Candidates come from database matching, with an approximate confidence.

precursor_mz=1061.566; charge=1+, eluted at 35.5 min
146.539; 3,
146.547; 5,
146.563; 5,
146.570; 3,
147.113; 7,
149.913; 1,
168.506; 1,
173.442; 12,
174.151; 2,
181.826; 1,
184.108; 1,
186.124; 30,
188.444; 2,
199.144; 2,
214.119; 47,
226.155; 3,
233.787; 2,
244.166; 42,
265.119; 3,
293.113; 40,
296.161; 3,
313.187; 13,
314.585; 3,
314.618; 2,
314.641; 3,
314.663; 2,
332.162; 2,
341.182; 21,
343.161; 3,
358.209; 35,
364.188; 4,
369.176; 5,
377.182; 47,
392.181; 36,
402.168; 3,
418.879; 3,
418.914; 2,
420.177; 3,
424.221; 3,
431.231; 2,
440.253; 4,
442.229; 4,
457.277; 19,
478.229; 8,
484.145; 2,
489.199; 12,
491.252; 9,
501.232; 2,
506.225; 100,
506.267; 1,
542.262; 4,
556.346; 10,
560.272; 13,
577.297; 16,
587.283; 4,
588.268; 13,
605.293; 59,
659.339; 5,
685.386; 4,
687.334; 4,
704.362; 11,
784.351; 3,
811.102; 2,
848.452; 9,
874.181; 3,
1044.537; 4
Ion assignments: b4 506.225, b5 605.293, b2 214.119, b3 377.182, y2 244.166, int(YE) 293.113, int(VYE) 392.181, y3 358.209, a2 186.124, y4 457.277, a5 577.297, b5-NH3 588.268, int(VVN) 313.187, b4-NH3 489.199, b6 704.362, y5 556.346, int(VYEV) 491.252, y7 848.452, a4 478.229, y1 147.113, y6 685.386, b5-H2O 587.283, b6-NH3 687.334, precursor-NH3 1044.537, y4-NH3 440.253, int(EVVN) 442.229, y2-H2O 226.155, int(YE-CO) 265.119, int(VV) 199.144
Possible sequences:
  NVYEVVNPK (0.99)
Modifications: none
Elemental formula: C48H76N12O15
Theoretical neutral mass: 1060.5553 Da
Intensity explained: 81%
Cleavages seen: 7 of 8
Protein: Copine-8 (CPNE8, Q86YQ8)
Residues: 263-271
Organism: Homo sapiens
Neutral mass: 1060.559 Da
Stretches of unproven order: N1-V2

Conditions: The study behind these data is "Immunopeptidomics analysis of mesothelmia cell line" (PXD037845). Sample origin: Homo sapiens. A protease was not used on the sample before the peptides were measured. The spectra were recorded on Orbitrap Fusion.